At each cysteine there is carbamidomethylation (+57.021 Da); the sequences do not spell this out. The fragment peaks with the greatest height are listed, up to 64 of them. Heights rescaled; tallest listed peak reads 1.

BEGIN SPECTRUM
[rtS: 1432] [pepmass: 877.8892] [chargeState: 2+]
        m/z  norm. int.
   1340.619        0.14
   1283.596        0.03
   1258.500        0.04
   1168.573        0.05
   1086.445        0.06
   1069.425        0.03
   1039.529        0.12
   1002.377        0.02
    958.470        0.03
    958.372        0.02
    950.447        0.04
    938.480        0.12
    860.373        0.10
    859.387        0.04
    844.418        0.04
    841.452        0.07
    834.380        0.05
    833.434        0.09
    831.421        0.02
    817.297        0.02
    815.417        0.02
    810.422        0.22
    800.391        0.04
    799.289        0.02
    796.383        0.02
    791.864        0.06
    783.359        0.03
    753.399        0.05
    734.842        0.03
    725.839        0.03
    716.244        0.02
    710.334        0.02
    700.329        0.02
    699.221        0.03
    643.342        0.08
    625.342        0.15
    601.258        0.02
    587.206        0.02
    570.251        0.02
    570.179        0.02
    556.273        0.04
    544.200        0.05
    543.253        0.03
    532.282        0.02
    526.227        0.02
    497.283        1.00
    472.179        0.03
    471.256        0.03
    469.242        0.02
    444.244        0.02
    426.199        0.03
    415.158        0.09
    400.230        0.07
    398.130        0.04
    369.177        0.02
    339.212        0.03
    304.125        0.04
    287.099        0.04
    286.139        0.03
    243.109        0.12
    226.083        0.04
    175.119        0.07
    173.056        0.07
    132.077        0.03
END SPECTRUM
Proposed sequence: (+43.01)-ENQGDETQGQQPPQR
Certainty: 99%
Other possibilities: nothing close
PTMs: carbamylation on the N-terminus; Chemical formula: C68H107N25O30; Backbone bonds with an ion: 13 of 14; Protein match: Y-box-binding protein 1 (YBX1, P67809); Measured neutral mass: 1753.764 Da; Residues the ladder does not order: P13-Q14
Peak labels: 173.056 b1 | 175.119 y1 | 243.109 int NQ | 287.099 b2 | 398.130 b3-NH3 | 400.230 y3 | 415.158 b3 | 472.179 b4 | 497.283 y4 | 570.179 b5-NH3 | 587.206 b5 | 625.342 y5 | 699.221 b6-NH3 | 716.244 b6 | 725.839 y13-H2O²⁺ | 734.842 y13²⁺ | 753.399 y6 | 791.864 y14²⁺ | 799.289 b7-H2O | 810.422 y7 | 817.297 b7 | 938.480 y8 | 1002.377 b9 | 1039.529 y9 | 1168.573 y10 | 1258.500 b11 | 1283.596 y11 | 1340.619 y12

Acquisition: The sample was taken from Homo sapiens. Sample details: material: cells; strain: 143B.TK- and its rho0 derivative (mixed); method: SILAC labelling, Q Exactive; silac mix: rho0 cells versus parental 143B.TK- cells. Protease: trypsin. Fragmentation type: HCD.